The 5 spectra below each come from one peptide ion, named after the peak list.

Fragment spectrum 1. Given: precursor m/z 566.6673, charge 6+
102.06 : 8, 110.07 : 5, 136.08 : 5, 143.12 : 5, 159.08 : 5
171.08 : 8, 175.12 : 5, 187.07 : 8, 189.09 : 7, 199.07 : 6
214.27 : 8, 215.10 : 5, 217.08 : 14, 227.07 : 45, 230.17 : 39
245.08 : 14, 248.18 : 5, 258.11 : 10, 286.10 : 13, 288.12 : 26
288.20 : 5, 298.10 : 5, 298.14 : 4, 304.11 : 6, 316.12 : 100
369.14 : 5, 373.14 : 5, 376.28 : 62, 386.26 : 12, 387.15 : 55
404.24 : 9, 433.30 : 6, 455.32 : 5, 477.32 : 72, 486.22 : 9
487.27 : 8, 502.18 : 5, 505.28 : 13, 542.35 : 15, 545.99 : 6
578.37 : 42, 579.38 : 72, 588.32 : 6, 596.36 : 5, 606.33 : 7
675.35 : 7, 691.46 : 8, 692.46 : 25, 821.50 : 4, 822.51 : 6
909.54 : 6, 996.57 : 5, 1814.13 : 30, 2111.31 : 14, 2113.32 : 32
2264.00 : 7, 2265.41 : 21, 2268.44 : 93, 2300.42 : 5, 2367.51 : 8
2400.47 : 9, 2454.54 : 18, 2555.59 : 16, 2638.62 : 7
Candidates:
1. [TMT6plex]-SSTTSM[Oxidation]TSVPK[TMT6plex]PLK[TMT6plex]FLRPHYGK[TMT6plex]	99%
Modified residues: a TMT 6/10/11-plex tag on the N-terminus, oxidation on M6, a TMT 6/10/11-plex tag on K11, a TMT 6/10/11-plex tag on K14 and a TMT 6/10/11-plex tag on K22 | Explained intensity: 31% | Protein: 26S proteasome non-ATPase regulatory subunit 2 (PSMD2, Q13200) | Order not fixed by the main ion series: S1-S2, S5-M6, P10-K11, P12-H19
Marked peaks:
102.06 : 8 ?, 110.07 : 5 immonium H, 136.08 : 5 immonium Y, 143.12 : 5 ?, 159.08 : 5 ?
171.08 : 8 ?, 175.12 : 5 ?, 187.07 : 8 ?, 189.09 : 7 ?, 199.07 : 6 ?
214.27 : 8 ?, 215.10 : 5 ?, 217.08 : 14 ?, 227.07 : 45 ?, 230.17 : 39 intact tag
245.08 : 14 ?, 248.18 : 5 ?, 258.11 : 10 ?, 286.10 : 13 ?, 288.12 : 26 ?
288.20 : 5 ?, 298.10 : 5 ?, 298.14 : 4 ?, 304.11 : 6 ?, 316.12 : 100 ?
369.14 : 5 ?, 373.14 : 5 ?, 376.28 : 62 y1, 386.26 : 12 ?, 387.15 : 55 ?
404.24 : 9 b2, 433.30 : 6 y2, 455.32 : 5 ?, 477.32 : 72 ?, 486.22 : 9 ?
487.27 : 8 b3-H2O, 502.18 : 5 ?, 505.28 : 13 b3, 542.35 : 15 ?, 545.99 : 6 ?
578.37 : 42 ?, 579.38 : 72 ?, 588.32 : 6 b4-H2O, 596.36 : 5 y3, 606.33 : 7 b4
675.35 : 7 b5-H2O, 691.46 : 8 ?, 692.46 : 25 ?, 821.50 : 4 ?, 822.51 : 6 ?
909.54 : 6 ?, 996.57 : 5 ?, 1814.13 : 30 y11, 2111.31 : 14 ?, 2113.32 : 32 ?
2264.00 : 7 ?, 2265.41 : 21 ?, 2268.44 : 93 y13, 2300.42 : 5 ?, 2367.51 : 8 y14
2400.47 : 9 ?, 2454.54 : 18 y15, 2555.59 : 16 y16, 2638.62 : 7 y17-CH4SO

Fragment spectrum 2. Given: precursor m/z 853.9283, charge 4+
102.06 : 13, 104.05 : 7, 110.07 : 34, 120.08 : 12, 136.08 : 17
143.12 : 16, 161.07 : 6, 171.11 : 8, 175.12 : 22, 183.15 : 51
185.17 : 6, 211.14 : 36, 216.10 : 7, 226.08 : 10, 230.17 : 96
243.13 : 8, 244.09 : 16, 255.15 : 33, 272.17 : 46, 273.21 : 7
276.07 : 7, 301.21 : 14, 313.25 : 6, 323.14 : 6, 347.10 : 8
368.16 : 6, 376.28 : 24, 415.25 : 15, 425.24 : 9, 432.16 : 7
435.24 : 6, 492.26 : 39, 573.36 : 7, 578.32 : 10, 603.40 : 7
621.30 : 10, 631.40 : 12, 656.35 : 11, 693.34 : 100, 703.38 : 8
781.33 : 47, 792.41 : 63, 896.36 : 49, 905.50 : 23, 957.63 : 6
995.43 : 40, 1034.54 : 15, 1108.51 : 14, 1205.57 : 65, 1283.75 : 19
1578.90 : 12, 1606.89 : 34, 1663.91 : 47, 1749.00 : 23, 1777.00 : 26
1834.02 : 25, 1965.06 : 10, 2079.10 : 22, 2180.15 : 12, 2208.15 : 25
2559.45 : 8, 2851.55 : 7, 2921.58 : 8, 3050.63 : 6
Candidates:
1. [TMT6plex]-ANYDVLESQK[TMT6plex]GIGMNEPLVDC[Carbamidomethyl]EGYPR	99%
Modified residues: a TMT 6/10/11-plex tag on the N-terminus, a TMT 6/10/11-plex tag on K10 and carbamidomethylation on C21 | Explained intensity: 86% | Protein: 26S proteasome non-ATPase regulatory subunit 9 (PSMD9, O00233) | Order not fixed by the main ion series: S8-K10
Marked peaks:
102.06 : 13 immonium E, 104.05 : 7 immonium M, 110.07 : 34 ?, 120.08 : 12 ?, 136.08 : 17 immonium Y
143.12 : 16 internal GI-CO, 161.07 : 6 ?, 171.11 : 8 internal GI, 175.12 : 22 y1, 183.15 : 51 internal PL-CO
185.17 : 6 ?, 211.14 : 36 internal PL, 216.10 : 7 internal SQ, 226.08 : 10 internal NE-H2O, 230.17 : 96 intact tag
243.13 : 8 internal LE, 244.09 : 16 internal NE, 255.15 : 33 y2-NH3, 272.17 : 46 y2, 273.21 : 7 a1
276.07 : 7 internal DC[Carbamidomethyl], 301.21 : 14 b1, 313.25 : 6 ?, 323.14 : 6 ?, 347.10 : 8 internal C[Carbamidomethyl]EG
368.16 : 6 ?, 376.28 : 24 ?, 415.25 : 15 b2, 425.24 : 9 internal PLVD, 432.16 : 7 internal GMNE
435.24 : 6 y3, 492.26 : 39 y4, 573.36 : 7 internal SQK[TMT6plex], 578.32 : 10 b3, 603.40 : 7 ?
621.30 : 10 y5, 631.40 : 12 ?, 656.35 : 11 ?, 693.34 : 100 b4, 703.38 : 8 ?
781.33 : 47 y6, 792.41 : 63 b5, 896.36 : 49 y7, 905.50 : 23 b6, 957.63 : 6 ?
995.43 : 40 y8, 1034.54 : 15 b7, 1108.51 : 14 y9, 1205.57 : 65 y10, 1283.75 : 19 ?
1578.90 : 12 a10, 1606.89 : 34 b10, 1663.91 : 47 b11, 1749.00 : 23 a12, 1777.00 : 26 b12
1834.02 : 25 b13, 1965.06 : 10 b14, 2079.10 : 22 b15, 2180.15 : 12 a16, 2208.15 : 25 b16
2559.45 : 8 ?, 2851.55 : 7 ?, 2921.58 : 8 ?, 3050.63 : 6 ?

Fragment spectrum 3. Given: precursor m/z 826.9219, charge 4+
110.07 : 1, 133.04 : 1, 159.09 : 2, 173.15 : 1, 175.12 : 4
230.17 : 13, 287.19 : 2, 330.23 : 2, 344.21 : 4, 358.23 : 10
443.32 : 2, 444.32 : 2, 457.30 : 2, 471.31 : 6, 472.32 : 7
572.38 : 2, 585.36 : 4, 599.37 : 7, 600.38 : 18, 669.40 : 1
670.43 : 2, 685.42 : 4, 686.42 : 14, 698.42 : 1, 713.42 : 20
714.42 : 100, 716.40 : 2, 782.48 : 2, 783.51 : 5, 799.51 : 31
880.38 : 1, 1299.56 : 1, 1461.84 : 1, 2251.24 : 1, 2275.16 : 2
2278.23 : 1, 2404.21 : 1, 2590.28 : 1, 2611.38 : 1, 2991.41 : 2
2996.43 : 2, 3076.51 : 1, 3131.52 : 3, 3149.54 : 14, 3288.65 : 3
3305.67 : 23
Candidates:
1. [TMT6plex]-NLQMWEEMK[TMT6plex]K[TMT6plex]GSQFGQSC[Carbamidomethyl]C[Carbamidomethyl]LR	90%
Modified residues: a TMT 6/10/11-plex tag on the N-terminus, a TMT 6/10/11-plex tag on K9, a TMT 6/10/11-plex tag on K10, carbamidomethylation on C18 and carbamidomethylation on C19 | Explained intensity: 11% | Protein: Bifunctional glutamate/proline--tRNA ligase (EPRS1, P07814) | Order not fixed by the main ion series: W5-K10, G11-Q13, G15-L20
Marked peaks:
110.07 : 1 ?, 133.04 : 1 immonium C(cam), 159.09 : 2 immonium W, 173.15 : 1 ?, 175.12 : 4 y1
230.17 : 13 intact tag, 287.19 : 2 ?, 330.23 : 2 ?, 344.21 : 4 b1, 358.23 : 10 ?
443.32 : 2 ?, 444.32 : 2 ?, 457.30 : 2 b2, 471.31 : 6 ?, 472.32 : 7 ?
572.38 : 2 ?, 585.36 : 4 b3, 599.37 : 7 ?, 600.38 : 18 ?, 669.40 : 1 ?
670.43 : 2 ?, 685.42 : 4 ?, 686.42 : 14 ?, 698.42 : 1 ?, 713.42 : 20 ?
714.42 : 100 ?, 716.40 : 2 b4, 782.48 : 2 ?, 783.51 : 5 ?, 799.51 : 31 ?
880.38 : 1 y7, 1299.56 : 1 y11, 1461.84 : 1 ?, 2251.24 : 1 ?, 2275.16 : 2 ?
2278.23 : 1 b13, 2404.21 : 1 ?, 2590.28 : 1 ?, 2611.38 : 1 ?, 2991.41 : 2 ?
2996.43 : 2 ?, 3076.51 : 1 ?, 3131.52 : 3 ?, 3149.54 : 14 ?, 3288.65 : 3 ?
3305.67 : 23 ?

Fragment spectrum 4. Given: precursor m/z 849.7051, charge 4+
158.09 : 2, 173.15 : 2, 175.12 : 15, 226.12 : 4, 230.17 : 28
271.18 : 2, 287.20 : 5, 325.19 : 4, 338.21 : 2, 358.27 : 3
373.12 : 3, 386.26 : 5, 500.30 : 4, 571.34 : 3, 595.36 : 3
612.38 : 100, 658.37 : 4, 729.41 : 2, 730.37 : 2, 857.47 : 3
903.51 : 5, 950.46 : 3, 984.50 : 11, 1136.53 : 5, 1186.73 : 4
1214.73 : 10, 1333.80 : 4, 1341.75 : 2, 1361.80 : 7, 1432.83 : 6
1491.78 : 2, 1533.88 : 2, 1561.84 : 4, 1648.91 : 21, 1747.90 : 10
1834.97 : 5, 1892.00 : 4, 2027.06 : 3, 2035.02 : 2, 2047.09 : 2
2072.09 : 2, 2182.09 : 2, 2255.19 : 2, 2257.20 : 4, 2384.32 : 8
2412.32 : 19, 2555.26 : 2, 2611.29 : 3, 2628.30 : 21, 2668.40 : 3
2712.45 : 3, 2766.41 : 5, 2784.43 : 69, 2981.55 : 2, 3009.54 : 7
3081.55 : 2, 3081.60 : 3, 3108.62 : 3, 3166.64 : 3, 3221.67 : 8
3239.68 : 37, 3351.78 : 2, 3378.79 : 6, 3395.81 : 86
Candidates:
1. [TMT6plex]-GVNASAQK[TMT6plex]FATDGEGYK[TMT6plex]PC[Carbamidomethyl]DPQVIR	99%
Modified residues: a TMT 6/10/11-plex tag on the N-terminus, a TMT 6/10/11-plex tag on K8, a TMT 6/10/11-plex tag on K17 and carbamidomethylation on C19 | Explained intensity: 79% | Protein: Spectrin beta chain, non-erythrocytic 1 (SPTBN1, Q01082) | Order not fixed by the main ion series: G13-E14, P18-D20, P21-Q22
Marked peaks:
158.09 : 2 y1-NH3, 173.15 : 2 ?, 175.12 : 15 y1, 226.12 : 4 internal PQ, 230.17 : 28 intact tag
271.18 : 2 y2-NH3, 287.20 : 5 b1, 325.19 : 4 internal PQV, 338.21 : 2 ?, 358.27 : 3 a2
373.12 : 3 internal PC[Carbamidomethyl]D, 386.26 : 5 b2, 500.30 : 4 b3, 571.34 : 3 b4, 595.36 : 3 y5-NH3
612.38 : 100 y5, 658.37 : 4 b5, 729.41 : 2 b6, 730.37 : 2 internal K[TMT6plex]PC[Carbamidomethyl]D, 857.47 : 3 b7
903.51 : 5 ?, 950.46 : 3 ?, 984.50 : 11 y8, 1136.53 : 5 ?, 1186.73 : 4 a8
1214.73 : 10 b8, 1333.80 : 4 a9, 1341.75 : 2 y9, 1361.80 : 7 b9, 1432.83 : 6 b10
1491.78 : 2 ?, 1533.88 : 2 b11, 1561.84 : 4 y11, 1648.91 : 21 b12, 1747.90 : 10 y13
1834.97 : 5 b14, 1892.00 : 4 b15, 2027.06 : 3 ?, 2035.02 : 2 y16, 2047.09 : 2 ?
2072.09 : 2 ?, 2182.09 : 2 y17, 2255.19 : 2 ?, 2257.20 : 4 ?, 2384.32 : 8 a17
2412.32 : 19 b17, 2555.26 : 2 ?, 2611.29 : 3 ?, 2628.30 : 21 ?, 2668.40 : 3 ?
2712.45 : 3 ?, 2766.41 : 5 b20-H2O, 2784.43 : 69 b20, 2981.55 : 2 a22, 3009.54 : 7 b22
3081.55 : 2 ?, 3081.60 : 3 ?, 3108.62 : 3 b23, 3166.64 : 3 ?, 3221.67 : 8 ?
3239.68 : 37 ?, 3351.78 : 2 ?, 3378.79 : 6 ?, 3395.81 : 86 precursor

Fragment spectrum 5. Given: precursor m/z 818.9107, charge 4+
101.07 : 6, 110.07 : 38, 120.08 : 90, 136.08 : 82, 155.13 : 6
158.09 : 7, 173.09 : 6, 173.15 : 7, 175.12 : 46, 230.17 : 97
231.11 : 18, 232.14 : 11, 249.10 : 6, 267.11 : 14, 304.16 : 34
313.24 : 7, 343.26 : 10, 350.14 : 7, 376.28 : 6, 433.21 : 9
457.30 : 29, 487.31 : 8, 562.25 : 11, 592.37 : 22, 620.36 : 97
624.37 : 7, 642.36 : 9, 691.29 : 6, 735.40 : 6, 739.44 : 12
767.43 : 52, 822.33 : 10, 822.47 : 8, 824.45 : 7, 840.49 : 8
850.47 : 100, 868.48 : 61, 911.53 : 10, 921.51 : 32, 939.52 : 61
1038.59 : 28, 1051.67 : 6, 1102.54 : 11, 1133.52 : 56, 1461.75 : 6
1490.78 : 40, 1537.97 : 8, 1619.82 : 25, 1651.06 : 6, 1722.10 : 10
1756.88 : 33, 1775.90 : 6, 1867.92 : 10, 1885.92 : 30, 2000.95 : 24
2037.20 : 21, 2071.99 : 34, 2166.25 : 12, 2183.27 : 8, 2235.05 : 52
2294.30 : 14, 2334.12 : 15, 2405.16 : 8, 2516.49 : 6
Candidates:
1. [TMT6plex]-LGGYFTAVYADEHEK[TMT6plex]PTLMEEEER	99%
Modified residues: a TMT 6/10/11-plex tag on the N-terminus and a TMT 6/10/11-plex tag on K15 | Explained intensity: 87% | Protein: Zinc finger protein 462 (ZNF462, Q96JM2) | Order not fixed by the main ion series: P16-L18
Marked peaks:
101.07 : 6 ?, 110.07 : 38 immonium H, 120.08 : 90 immonium F, 136.08 : 82 immonium Y, 155.13 : 6 ?
158.09 : 7 y1-NH3, 173.09 : 6 internal TA, 173.15 : 7 ?, 175.12 : 46 y1, 230.17 : 97 intact tag
231.11 : 18 ?, 232.14 : 11 ?, 249.10 : 6 internal EH-H2O, 267.11 : 14 internal EH, 304.16 : 34 y2
313.24 : 7 ?, 343.26 : 10 b1, 350.14 : 7 internal YAD, 376.28 : 6 ?, 433.21 : 9 y3
457.30 : 29 b3, 487.31 : 8 internal EK[TMT6plex], 562.25 : 11 y4, 592.37 : 22 a4, 620.36 : 97 b4
624.37 : 7 internal HEK[TMT6plex], 642.36 : 9 ?, 691.29 : 6 y5, 735.40 : 6 ?, 739.44 : 12 a5
767.43 : 52 b5, 822.33 : 10 y6, 822.47 : 8 ?, 824.45 : 7 ?, 840.49 : 8 a6
850.47 : 100 b6-H2O, 868.48 : 61 b6, 911.53 : 10 a7, 921.51 : 32 b7-H2O, 939.52 : 61 b7
1038.59 : 28 b8, 1051.67 : 6 ?, 1102.54 : 11 ?, 1133.52 : 56 y9, 1461.75 : 6 ?
1490.78 : 40 y10, 1537.97 : 8 ?, 1619.82 : 25 y11, 1651.06 : 6 ?, 1722.10 : 10 ?
1756.88 : 33 y12, 1775.90 : 6 ?, 1867.92 : 10 y13-H2O, 1885.92 : 30 y13, 2000.95 : 24 y14
2037.20 : 21 ?, 2071.99 : 34 y15, 2166.25 : 12 ?, 2183.27 : 8 ?, 2235.05 : 52 y16
2294.30 : 14 ?, 2334.12 : 15 y17, 2405.16 : 8 y18, 2516.49 : 6 ?

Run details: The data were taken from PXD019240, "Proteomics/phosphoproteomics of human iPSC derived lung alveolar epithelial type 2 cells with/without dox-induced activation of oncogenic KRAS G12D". Sampled organism(s): Homo sapiens. The enzyme used for digestion was trypsin. Spectra were acquired on Q Exactive HF-X. Where isotope peaks gave a fragment's charge, it was converted to its singly charged m/z.